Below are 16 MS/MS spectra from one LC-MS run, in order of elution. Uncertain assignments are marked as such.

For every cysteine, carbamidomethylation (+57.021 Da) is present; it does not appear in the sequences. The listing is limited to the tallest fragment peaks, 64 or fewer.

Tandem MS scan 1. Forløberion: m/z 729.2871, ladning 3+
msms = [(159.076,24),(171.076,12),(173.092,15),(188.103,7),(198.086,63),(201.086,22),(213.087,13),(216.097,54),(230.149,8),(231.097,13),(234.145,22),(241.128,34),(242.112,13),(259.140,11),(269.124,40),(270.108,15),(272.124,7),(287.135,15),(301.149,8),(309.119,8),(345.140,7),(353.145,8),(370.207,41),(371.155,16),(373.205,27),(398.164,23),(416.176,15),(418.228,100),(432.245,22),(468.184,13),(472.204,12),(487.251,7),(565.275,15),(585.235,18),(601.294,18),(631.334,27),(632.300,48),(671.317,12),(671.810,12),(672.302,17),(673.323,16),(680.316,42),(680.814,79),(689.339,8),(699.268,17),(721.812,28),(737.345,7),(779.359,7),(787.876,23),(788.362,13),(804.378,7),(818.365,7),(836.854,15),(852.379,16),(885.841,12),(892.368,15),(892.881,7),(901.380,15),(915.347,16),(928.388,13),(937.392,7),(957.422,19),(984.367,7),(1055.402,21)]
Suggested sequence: AGSAETESATKAS(ph)TDNS(ph)PSSK
Estimated probability: 85%
Other contenders: AGSAETESATKAST(ph)DNS(ph)PSSK (prob. 5%)
Assignments (best match): [(234.145, "y2"), (418.228, "y4"), (699.268, "y6"), (915.347, "y8"), (885.841, "y16^2"), (216.097, "b3"), (287.135, "b4"), (416.176, "b5"), (487.251, "y5-H3PO4"), (601.294, "y6-H3PO4"), (301.149, "y6-H3PO4^2"), (984.367, "y9-H3PO4"), (1055.402, "y10-H3PO4"), (721.812, "y14-H3PO4^2"), (836.854, "y16-H3PO4^2"), (901.380, "y17-H3PO4^2"), (198.086, "b3-H2O"), (269.124, "b4-H2O"), (398.164, "b5-H2O"), (188.103, "a3"), (259.140, "a4"), (159.076, "SA internal"), (173.092, "AT internal"), (201.086, "AE internal"), (213.087, "ET-H2O internal"), (230.149, "TK internal"), (231.097, "ET internal"), (272.124, "PSS internal"), (345.140, "GSAE internal"), (468.184, "TKAS(ph) internal")]

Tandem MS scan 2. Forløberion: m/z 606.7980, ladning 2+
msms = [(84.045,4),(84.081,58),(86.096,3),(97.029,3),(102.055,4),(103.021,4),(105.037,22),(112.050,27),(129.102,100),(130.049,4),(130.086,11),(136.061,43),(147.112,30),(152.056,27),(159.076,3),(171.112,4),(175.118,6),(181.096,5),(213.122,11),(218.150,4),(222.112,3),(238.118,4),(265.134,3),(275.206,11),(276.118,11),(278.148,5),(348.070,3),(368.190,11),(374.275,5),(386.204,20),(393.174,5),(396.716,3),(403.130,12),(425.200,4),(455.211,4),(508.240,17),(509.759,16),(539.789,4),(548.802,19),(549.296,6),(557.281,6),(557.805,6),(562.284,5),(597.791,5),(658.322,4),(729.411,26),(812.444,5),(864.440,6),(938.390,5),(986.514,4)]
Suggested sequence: KSST(ph)PEEVKK
Estimated probability: 80%
Other contenders: KS(ph)STPEEVKK (prob. 10%); KSS(ph)TPEEVKK (prob. 10%)
Assignments (best match): [(147.112, "y1"), (275.206, "y2"), (374.275, "y3"), (729.411, "y6"), (938.390, "b8"), (129.102, "y1-H2O"), (130.086, "y1-NH3"), (812.444, "y7-H3PO4"), (986.514, "y9-H3PO4"), (386.204, "b4-H3PO4"), (557.805, "parent-H3PO4^2"), (597.791, "parent-H2O^2"), (455.211, "PEEV internal"), (84.045, "imm E-H2O"), (84.081, "imm K-NH3"), (102.055, "imm E")]

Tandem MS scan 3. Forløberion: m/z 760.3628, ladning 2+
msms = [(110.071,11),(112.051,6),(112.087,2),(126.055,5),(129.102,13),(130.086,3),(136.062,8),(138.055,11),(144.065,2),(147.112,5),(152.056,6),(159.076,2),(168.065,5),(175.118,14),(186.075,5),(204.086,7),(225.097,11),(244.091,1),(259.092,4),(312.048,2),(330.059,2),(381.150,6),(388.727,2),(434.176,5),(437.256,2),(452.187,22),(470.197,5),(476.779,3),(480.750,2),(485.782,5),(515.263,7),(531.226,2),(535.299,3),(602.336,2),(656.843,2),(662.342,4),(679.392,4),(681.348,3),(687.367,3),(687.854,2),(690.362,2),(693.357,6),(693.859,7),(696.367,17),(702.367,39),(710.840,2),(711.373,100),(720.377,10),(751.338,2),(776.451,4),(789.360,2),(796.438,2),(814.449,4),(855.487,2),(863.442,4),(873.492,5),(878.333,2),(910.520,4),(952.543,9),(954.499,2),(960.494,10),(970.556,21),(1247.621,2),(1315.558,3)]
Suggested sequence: HSSS(ph)APPPPPPGRR
Estimated probability: 70%
Other contenders: HSS(ph)SAPPPPPPGRR (prob. 30%)
Assignments (best match): [(175.118, "y1"), (679.392, "y6"), (776.451, "y7"), (388.727, "y7^2"), (437.256, "y8^2"), (970.556, "y9"), (485.782, "y9^2"), (225.097, "b2"), (381.150, "b4-H3PO4"), (452.187, "b5-H3PO4"), (1247.621, "b13-H3PO4"), (711.373, "parent-H3PO4^2"), (602.336, "PPPPGR internal"), (110.071, "imm H"), (112.087, "imm R-NH3")]

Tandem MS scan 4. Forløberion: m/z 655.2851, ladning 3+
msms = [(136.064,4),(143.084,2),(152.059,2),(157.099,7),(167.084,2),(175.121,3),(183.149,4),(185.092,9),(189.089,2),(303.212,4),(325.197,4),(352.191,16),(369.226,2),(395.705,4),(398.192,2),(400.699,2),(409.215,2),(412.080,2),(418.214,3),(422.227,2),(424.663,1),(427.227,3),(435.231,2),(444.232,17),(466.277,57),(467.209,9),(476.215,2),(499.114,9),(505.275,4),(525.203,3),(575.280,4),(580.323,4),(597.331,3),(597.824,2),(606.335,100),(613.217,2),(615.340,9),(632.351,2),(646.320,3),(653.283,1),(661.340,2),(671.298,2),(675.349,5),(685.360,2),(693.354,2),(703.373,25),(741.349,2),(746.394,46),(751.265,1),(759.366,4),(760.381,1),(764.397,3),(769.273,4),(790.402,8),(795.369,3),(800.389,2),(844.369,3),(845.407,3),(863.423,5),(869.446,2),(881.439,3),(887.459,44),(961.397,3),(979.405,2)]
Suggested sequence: TSS(ph)KESS(ph)PIPSPTSDRK
Estimated probability: 35%
Other contenders: T(ph)SSKESS(ph)PIPSPTSDRK (prob. 15%); TS(ph)SKESS(ph)PIPSPTSDRK (prob. 10%); TSS(ph)KES(ph)SPIPSPTSDRK (prob. 10%)
Assignments (best match): [(303.212, "y2"), (505.275, "y4"), (703.373, "y6"), (352.191, "y6^2"), (790.402, "y7"), (395.705, "y7^2"), (887.459, "y8"), (444.232, "y8^2"), (189.089, "b2"), (613.217, "b5"), (685.360, "y6-H2O"), (869.446, "y8-H2O"), (435.231, "y8-H2O^2"), (769.273, "b7-H3PO4"), (979.405, "b9-H3PO4")]

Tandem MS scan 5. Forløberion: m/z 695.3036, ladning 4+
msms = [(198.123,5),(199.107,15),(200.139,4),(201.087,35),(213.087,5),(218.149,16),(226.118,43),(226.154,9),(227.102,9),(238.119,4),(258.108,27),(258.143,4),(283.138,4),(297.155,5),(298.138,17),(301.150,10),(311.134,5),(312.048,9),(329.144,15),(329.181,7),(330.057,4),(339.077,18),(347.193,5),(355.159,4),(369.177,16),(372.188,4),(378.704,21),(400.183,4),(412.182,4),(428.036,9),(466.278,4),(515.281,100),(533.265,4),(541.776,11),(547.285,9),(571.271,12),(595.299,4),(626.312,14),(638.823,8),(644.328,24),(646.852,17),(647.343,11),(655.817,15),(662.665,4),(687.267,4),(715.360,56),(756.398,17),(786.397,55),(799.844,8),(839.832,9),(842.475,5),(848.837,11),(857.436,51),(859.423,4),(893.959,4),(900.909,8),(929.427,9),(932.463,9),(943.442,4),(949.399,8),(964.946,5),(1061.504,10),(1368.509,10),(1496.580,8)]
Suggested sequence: AEGAATEEEGT(ph)PKESEPQAAAEPAEAK
Estimated probability: 55%
Other contenders: AEGAATEEEGTPKES(ph)EPQAAAEPAEAK (prob. 25%); AEGAAT(ph)EEEGTPKESEPQAAAEPAEAK (prob. 10%)
Assignments (best match): [(218.149, "y2"), (347.193, "y3"), (515.281, "y5"), (258.143, "y5^2"), (644.328, "y6"), (715.360, "y7"), (786.397, "y8"), (857.436, "y9"), (541.776, "y11^2"), (201.087, "b2"), (258.108, "b3"), (329.144, "b4"), (400.183, "b5"), (848.837, "b16^2"), (200.139, "y2-H2O"), (329.181, "y3-H2O"), (626.312, "y6-H2O"), (533.265, "y11-NH3^2"), (311.134, "b4-H2O"), (799.844, "b16-H3PO4^2"), (839.832, "b16-H2O^2"), (301.150, "a4"), (372.188, "a5"), (198.123, "PQ-CO internal"), (199.107, "EP-CO internal"), (226.118, "PQ internal"), (226.154, "PK internal"), (227.102, "EP internal"), (297.155, "PQA internal"), (298.138, "AEP internal"), (355.159, "EPQ internal"), (369.177, "AAEP internal"), (571.271, "PKESE internal")]

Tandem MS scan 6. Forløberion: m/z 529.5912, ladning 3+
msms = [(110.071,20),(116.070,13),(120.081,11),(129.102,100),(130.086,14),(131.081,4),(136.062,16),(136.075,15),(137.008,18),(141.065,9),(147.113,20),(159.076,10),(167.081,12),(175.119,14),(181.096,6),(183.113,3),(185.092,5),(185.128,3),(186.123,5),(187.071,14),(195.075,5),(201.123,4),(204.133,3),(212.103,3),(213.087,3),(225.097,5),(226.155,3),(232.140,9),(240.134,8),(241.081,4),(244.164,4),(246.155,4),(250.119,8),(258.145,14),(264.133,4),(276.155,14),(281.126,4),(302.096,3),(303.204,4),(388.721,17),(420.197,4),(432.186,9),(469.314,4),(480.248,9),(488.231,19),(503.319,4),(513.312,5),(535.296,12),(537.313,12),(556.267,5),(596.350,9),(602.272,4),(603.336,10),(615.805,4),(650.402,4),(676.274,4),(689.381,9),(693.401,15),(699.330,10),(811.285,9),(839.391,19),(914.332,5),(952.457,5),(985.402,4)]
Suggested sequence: KHSAILAS(ph)PNPDEK
Estimated probability: 99%
Other contenders: -
Assignments: [(147.113, "y1"), (276.155, "y2"), (488.231, "y4"), (602.272, "y5"), (699.330, "y6"), (537.313, "b5"), (650.402, "b6"), (129.102, "y1-H2O"), (130.086, "y1-NH3"), (258.145, "y2-H2O"), (839.391, "y8-H3PO4"), (420.197, "y8-H3PO4^2"), (110.071, "imm H")]

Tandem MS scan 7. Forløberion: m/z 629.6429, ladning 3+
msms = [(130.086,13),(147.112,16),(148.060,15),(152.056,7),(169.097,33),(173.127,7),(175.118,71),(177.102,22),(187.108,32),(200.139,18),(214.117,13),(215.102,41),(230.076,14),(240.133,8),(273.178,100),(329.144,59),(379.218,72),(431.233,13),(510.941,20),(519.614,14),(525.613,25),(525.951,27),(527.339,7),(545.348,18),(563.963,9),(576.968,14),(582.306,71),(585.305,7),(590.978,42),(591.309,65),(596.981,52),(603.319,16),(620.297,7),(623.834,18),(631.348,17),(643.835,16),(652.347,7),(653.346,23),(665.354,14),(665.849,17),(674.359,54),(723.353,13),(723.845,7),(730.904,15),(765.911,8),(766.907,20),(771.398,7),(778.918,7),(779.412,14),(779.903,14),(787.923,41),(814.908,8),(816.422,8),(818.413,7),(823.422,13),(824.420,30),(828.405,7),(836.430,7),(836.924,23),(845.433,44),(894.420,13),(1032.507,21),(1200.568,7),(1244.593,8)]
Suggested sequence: VDNLTYRTS(ph)PDTLRR
Estimated probability: 90%
Other contenders: VDNLTYRT(ph)SPDTLRR (prob. 10%)
Assignments (best match): [(175.118, "y1"), (545.348, "y4"), (273.178, "y4^2"), (379.218, "y6^2"), (723.353, "y11^2"), (894.420, "y14^2"), (215.102, "b2"), (329.144, "b3"), (527.339, "y4-H2O"), (623.834, "y10-H3PO4^2"), (674.359, "y11-H3PO4^2"), (730.904, "y12-H3PO4^2"), (787.923, "y13-H3PO4^2"), (845.433, "y14-H3PO4^2"), (1032.507, "b9-H3PO4"), (1244.593, "b11-H3PO4"), (187.108, "a2"), (596.981, "parent-H3PO4^3"), (230.076, "DN internal")]

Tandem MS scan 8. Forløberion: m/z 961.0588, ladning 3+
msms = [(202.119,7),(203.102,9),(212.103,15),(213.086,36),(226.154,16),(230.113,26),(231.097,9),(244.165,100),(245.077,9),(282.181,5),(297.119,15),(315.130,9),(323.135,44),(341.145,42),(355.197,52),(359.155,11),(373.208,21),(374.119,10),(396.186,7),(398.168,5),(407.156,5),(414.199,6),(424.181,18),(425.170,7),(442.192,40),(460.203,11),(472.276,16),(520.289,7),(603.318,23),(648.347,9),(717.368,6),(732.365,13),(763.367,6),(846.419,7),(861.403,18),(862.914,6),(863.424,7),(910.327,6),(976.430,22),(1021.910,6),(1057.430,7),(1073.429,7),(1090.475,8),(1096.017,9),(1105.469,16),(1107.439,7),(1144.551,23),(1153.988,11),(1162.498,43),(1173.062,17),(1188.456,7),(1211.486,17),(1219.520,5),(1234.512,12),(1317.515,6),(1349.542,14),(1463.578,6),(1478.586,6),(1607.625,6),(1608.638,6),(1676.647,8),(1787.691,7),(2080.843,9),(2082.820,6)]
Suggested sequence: ETQTPLATHQS(ph)EEDEEDEEMVEPK
Estimated probability: 70%
Other contenders: ETQTPLAT(ph)HQSEEDEEDEEMVEPK (prob. 25%)
Assignments (best match): [(244.165, "y2"), (373.208, "y3"), (472.276, "y4"), (603.318, "y5"), (732.365, "y6"), (861.403, "y7"), (976.430, "y8"), (1105.469, "y9"), (1234.512, "y10"), (1349.542, "y11"), (1478.586, "y12"), (1607.625, "y13"), (1211.486, "y20^2"), (231.097, "b2"), (359.155, "b3"), (460.203, "b4"), (226.154, "y2-H2O"), (355.197, "y3-H2O"), (1676.647, "y14-H3PO4"), (1021.910, "y17-H3PO4^2"), (1057.430, "y18-H3PO4^2"), (1162.498, "y20-H3PO4^2"), (1317.515, "y22-NH3^2"), (213.086, "b2-H2O"), (341.145, "b3-H2O"), (442.192, "b4-H2O"), (203.102, "a2"), (202.119, "TQ-CO internal"), (212.103, "TQ-H2O internal"), (230.113, "TQ internal"), (245.077, "ED internal"), (282.181, "PLA internal"), (374.119, "EED internal"), (520.289, "PLATH internal"), (648.347, "PLATHQ internal"), (1608.638, "y13 13C")]

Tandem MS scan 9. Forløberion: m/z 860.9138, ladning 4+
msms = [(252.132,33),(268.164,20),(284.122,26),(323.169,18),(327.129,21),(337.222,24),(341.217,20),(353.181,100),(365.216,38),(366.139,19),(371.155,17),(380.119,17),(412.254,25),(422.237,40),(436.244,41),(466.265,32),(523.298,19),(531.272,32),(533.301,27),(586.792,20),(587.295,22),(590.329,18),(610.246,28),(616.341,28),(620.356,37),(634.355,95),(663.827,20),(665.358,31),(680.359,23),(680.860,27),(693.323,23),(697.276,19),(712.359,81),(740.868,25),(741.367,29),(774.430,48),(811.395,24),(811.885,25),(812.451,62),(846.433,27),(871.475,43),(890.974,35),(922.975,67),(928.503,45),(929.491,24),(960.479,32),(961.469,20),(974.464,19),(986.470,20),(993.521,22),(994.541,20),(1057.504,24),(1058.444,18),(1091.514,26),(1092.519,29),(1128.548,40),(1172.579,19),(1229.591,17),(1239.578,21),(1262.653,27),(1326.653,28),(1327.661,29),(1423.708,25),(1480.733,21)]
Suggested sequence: VVS(ph)PPATPDNPADSPAPGPLGPPGPM(ox)GPPGPPGPPR
Estimated probability: 98%
Other contenders: -
Assignments: [(523.298, "y5"), (620.356, "y6"), (774.430, "y8"), (871.475, "y9"), (436.244, "y9^2"), (928.503, "y10"), (1172.579, "y12"), (586.792, "y12^2"), (1229.591, "y13"), (1326.653, "y14"), (663.827, "y14^2"), (1423.708, "y15"), (712.359, "y15^2"), (1480.733, "y16"), (740.868, "y16^2"), (922.975, "y20^2"), (366.139, "b3"), (1058.444, "b10"), (1262.653, "y14-CH4SO"), (680.359, "y15-CH4SO^2"), (890.974, "y20-CH4SO^2"), (268.164, "b3-H3PO4"), (365.216, "b4-H3PO4"), (533.301, "b6-H3PO4"), (634.355, "b7-H3PO4"), (846.433, "b9-H3PO4"), (960.479, "b10-H3PO4"), (1128.548, "b12-H3PO4"), (252.132, "PGP internal"), (284.122, "PAD internal"), (323.169, "PAPG internal"), (327.129, "PDN internal"), (353.181, "SPAP internal"), (371.155, "PADS internal"), (422.237, "PGPLG internal"), (610.246, "PDNPAD internal"), (587.295, "y12^2 13C"), (680.860, "y15-CH4SO^2 13C"), (741.367, "y16^2 13C"), (1327.661, "y14 13C")]

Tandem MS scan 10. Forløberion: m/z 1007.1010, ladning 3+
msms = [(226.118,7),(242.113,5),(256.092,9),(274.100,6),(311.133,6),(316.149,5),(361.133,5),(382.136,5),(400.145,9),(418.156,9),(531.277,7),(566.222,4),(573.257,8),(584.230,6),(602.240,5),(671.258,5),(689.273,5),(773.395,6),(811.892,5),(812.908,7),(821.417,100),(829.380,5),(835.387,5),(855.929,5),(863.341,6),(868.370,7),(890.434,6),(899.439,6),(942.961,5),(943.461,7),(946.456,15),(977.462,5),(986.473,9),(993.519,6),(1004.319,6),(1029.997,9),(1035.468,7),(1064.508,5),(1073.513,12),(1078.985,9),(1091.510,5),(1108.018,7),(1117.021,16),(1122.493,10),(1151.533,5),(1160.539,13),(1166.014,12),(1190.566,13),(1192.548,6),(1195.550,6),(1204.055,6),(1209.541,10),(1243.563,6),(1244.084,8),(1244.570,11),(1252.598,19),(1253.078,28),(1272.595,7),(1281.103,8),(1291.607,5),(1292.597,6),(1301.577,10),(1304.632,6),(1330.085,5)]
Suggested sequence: ASDSGPSSSSSSSSS(ph)PPRTPFPYITCHR
Estimated probability: 95%
Other contenders: -
Assignments: [(573.257, "y4"), (946.456, "y7"), (1190.566, "y9"), (1291.607, "y10"), (821.417, "y13^2"), (1035.468, "y17^2"), (1078.985, "y18^2"), (1122.493, "y19^2"), (1166.014, "y20^2"), (1209.541, "y21^2"), (1301.577, "y23^2"), (1330.085, "y24^2"), (274.100, "b3"), (361.133, "b4"), (418.156, "b5"), (602.240, "b7"), (689.273, "b8"), (863.341, "b10"), (812.908, "y13-NH3^2"), (855.929, "y14-H3PO4^2"), (899.439, "y15-H3PO4^2"), (942.961, "y16-H3PO4^2"), (986.473, "y17-H3PO4^2"), (1029.997, "y18-H3PO4^2"), (1073.513, "y19-H3PO4^2"), (1117.021, "y20-H3PO4^2"), (1160.539, "y21-H3PO4^2"), (1204.055, "y22-H3PO4^2"), (1252.598, "y23-H3PO4^2"), (1281.103, "y24-H3PO4^2"), (256.092, "b3-H2O"), (400.145, "b5-H2O"), (584.230, "b7-H2O"), (671.258, "b8-H2O"), (242.113, "SGP internal"), (943.461, "y16-H3PO4^2 13C")]

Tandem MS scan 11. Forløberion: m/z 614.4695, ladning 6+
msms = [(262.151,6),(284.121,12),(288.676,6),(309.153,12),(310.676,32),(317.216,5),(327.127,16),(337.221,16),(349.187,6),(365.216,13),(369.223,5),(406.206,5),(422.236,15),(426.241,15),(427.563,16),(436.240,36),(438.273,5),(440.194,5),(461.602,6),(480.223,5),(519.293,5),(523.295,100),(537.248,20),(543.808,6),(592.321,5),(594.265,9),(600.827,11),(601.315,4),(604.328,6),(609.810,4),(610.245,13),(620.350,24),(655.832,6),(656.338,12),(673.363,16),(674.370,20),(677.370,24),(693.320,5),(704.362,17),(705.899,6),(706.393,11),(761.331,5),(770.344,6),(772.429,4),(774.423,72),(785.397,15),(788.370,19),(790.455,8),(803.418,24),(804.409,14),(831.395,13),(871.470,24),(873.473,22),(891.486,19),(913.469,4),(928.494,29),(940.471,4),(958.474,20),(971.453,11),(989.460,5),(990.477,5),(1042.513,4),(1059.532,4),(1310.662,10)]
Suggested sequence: EKVVS(ph)PPATPDNPADSPAPGPLGPPGPMGPPGPPGPPR
Estimated probability: 85%
Other contenders: -
Assignments: [(369.223, "y3"), (426.241, "y4"), (523.295, "y5"), (262.151, "y5^2"), (620.350, "y6"), (310.676, "y6^2"), (677.370, "y7"), (774.423, "y8"), (871.470, "y9"), (436.240, "y9^2"), (928.494, "y10"), (1059.532, "y11"), (1310.662, "y14"), (655.832, "y14^2"), (704.362, "y15^2"), (989.460, "b9"), (1042.513, "y11-NH3"), (438.273, "b4-H2O"), (891.486, "b9-H3PO4"), (971.453, "b9-H2O"), (284.121, "PAD internal"), (309.153, "GPPG internal"), (327.127, "PDN internal"), (349.187, "PPGP internal"), (365.216, "PGPL internal"), (406.206, "PGPPG internal"), (422.236, "PGPLG internal"), (440.194, "PGPMG internal"), (480.223, "PPGPM internal"), (519.293, "PGPLGP internal"), (537.248, "PPGPMG internal"), (610.245, "PDNPAD internal")]

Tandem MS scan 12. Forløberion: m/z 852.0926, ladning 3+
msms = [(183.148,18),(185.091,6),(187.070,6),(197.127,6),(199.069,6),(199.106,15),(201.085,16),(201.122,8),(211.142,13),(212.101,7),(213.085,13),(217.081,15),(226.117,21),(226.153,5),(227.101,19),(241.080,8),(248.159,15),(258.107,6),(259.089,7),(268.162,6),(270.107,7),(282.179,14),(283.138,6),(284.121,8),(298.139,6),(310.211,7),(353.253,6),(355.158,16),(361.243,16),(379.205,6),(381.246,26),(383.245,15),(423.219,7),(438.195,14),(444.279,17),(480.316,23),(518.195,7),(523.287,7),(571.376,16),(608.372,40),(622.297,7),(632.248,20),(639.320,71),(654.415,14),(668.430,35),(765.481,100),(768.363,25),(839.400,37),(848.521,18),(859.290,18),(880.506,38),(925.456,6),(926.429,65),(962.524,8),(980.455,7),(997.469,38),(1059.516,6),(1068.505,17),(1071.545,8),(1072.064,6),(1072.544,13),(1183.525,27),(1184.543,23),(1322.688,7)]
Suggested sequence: APLVVQPEQTASEEET(ph)PPPLLTK
Estimated probability: 90%
Other contenders: APLVVQPEQTAS(ph)EEETPPPLLTK (prob. 5%)
Assignments (best match): [(248.159, "y2"), (361.243, "y3"), (571.376, "y5"), (668.430, "y6"), (765.481, "y7"), (383.245, "y7^2"), (282.179, "b3"), (381.246, "b4"), (480.316, "b5"), (608.372, "b6"), (962.524, "b9"), (848.521, "y8-H3PO4"), (353.253, "a4"), (310.211, "PLV internal"), (355.158, "QPE internal")]

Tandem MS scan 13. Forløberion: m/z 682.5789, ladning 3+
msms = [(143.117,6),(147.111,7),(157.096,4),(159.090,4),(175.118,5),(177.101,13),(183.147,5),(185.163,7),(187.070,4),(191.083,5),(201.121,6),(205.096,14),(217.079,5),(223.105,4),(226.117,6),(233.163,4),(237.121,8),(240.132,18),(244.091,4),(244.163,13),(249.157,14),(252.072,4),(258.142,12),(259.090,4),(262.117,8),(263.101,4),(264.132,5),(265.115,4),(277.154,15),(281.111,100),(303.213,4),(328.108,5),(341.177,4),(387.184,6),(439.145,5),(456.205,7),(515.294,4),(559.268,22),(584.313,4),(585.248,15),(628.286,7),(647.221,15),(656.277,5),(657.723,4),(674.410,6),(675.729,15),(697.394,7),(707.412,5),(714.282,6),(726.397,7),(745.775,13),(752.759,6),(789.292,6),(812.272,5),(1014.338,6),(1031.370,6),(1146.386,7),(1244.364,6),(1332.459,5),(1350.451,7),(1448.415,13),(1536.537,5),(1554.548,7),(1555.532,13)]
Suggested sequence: KEES(ph)EESDDDM(ox)GFGLFD
Estimated probability: 98%
Other contenders: -
Assignments: [(281.111, "y2"), (258.142, "b2"), (387.184, "b3"), (812.272, "b6"), (1014.338, "b8"), (1244.364, "b10"), (1448.415, "b12"), (263.101, "y2-H2O"), (240.132, "b2-H2O"), (456.205, "b4-H3PO4"), (585.248, "b5-H3PO4"), (714.282, "b6-H3PO4"), (1031.370, "b9-H3PO4"), (1146.386, "b10-H3PO4"), (647.221, "b11-H3PO4^2"), (1350.451, "b12-H3PO4"), (675.729, "b12-H3PO4^2"), (1554.548, "b14-H3PO4"), (177.101, "GF-CO internal"), (205.096, "GF internal"), (217.079, "ES internal"), (259.090, "EE internal"), (262.117, "GFG internal")]

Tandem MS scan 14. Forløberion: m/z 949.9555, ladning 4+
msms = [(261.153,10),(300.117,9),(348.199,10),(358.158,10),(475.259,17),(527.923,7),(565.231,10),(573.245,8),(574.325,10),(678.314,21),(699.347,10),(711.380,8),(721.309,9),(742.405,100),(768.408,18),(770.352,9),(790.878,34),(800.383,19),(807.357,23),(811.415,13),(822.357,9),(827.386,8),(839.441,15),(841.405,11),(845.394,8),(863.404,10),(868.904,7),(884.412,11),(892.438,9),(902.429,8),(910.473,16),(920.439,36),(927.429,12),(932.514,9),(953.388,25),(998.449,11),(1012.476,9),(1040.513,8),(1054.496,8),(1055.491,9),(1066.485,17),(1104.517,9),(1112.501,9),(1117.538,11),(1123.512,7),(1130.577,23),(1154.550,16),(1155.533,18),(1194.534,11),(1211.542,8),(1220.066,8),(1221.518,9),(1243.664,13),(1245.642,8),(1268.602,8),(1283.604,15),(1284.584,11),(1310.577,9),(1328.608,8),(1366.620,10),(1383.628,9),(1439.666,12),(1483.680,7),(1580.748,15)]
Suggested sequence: IEDSQPHIPLIDDTDLEEDAALKQNSS(ph)PPSSLNK
Estimated probability: 85%
Other contenders: IEDSQPHIPLIDDTDLEEDAALKQNS(ph)SPPSSLNK (prob. 5%)
Assignments (best match): [(261.153, "y2"), (742.405, "y7"), (1366.620, "y12"), (868.904, "y16^2"), (1054.496, "y19^2"), (927.429, "y25^3"), (358.158, "b3"), (573.245, "b5"), (807.357, "b7"), (920.439, "b8"), (1130.577, "b10"), (1243.664, "b11"), (845.394, "b15^2"), (811.415, "y8-H3PO4"), (1221.518, "y11-NH3"), (1211.542, "y22-NH3^2"), (902.429, "b8-H2O"), (348.199, "PHI internal")]

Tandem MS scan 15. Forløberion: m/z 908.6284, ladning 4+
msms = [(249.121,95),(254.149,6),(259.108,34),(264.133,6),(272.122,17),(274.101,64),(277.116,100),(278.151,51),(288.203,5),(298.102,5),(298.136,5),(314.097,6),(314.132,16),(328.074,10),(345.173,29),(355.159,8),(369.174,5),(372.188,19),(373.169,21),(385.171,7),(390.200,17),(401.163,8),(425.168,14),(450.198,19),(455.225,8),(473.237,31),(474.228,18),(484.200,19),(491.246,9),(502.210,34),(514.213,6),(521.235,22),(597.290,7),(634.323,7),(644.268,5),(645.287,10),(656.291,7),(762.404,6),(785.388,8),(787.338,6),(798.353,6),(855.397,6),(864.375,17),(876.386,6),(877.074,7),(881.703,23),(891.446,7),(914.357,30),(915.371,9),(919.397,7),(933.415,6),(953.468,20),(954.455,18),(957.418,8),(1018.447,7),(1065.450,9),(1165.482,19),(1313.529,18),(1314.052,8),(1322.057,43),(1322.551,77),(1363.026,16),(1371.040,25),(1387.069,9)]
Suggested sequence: EFITGDVEPTDAESEWHS(ph)ENEEEEKLAGDMK
Estimated probability: 85%
Other contenders: -
Assignments: [(278.151, "y2"), (450.198, "y4"), (521.235, "y5"), (634.323, "y6"), (762.404, "y7"), (891.446, "y8"), (914.357, "y23^3"), (277.116, "b2"), (390.200, "b3"), (491.246, "b4"), (864.375, "y15-H3PO4^2"), (957.418, "y16-H3PO4^2"), (1065.450, "y18-H3PO4^2"), (1165.482, "y20-H3PO4^2"), (1322.057, "y23-H3PO4^2"), (259.108, "b2-H2O"), (372.188, "b3-H2O"), (473.237, "b4-H2O"), (645.287, "b6-H2O"), (249.121, "a2"), (272.122, "GDV internal"), (274.101, "TGD internal"), (314.132, "PTD internal"), (373.169, "TGDV internal"), (385.171, "PTDA internal"), (401.163, "GDVE internal"), (514.213, "PTDAE internal"), (1322.551, "y23-H3PO4^2 13C")]

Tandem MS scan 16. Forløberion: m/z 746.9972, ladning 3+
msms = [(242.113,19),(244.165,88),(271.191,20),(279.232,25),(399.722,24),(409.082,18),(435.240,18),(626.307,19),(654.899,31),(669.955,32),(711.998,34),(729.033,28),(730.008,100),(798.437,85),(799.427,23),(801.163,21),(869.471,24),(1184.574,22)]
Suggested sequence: ASTDNS(ph)PSSKAEDAPAKEEPK
Estimated probability: 35%
Other contenders: ASTDNSPS(ph)SKAEDAPAKEEPK (prob. 10%); ASTDNSPSS(ph)KAEDAPAKEEPK (prob. 5%)
Assignments (best match): [(244.165, "y2"), (798.437, "y7"), (399.722, "y7^2"), (869.471, "y8"), (435.240, "y8^2"), (1184.574, "y11"), (242.113, "b3-H2O")]

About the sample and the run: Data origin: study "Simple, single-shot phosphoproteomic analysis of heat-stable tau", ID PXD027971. Organisms in this study: Macaca mulatta and Rattus norvegicus. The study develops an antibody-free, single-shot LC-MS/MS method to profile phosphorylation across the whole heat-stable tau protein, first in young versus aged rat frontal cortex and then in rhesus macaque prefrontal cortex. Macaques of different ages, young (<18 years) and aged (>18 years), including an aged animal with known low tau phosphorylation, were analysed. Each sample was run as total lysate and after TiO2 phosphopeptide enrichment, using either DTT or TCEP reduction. Sample details: material: dorsolateral prefrontal cortex; time: 19.5 years of age; age group: aged, low tau phosphorylation; extract: heat-stable fraction, TiO2 phosphopeptide enrichment. Proteolysis: trypsin. Run on Q Exactive.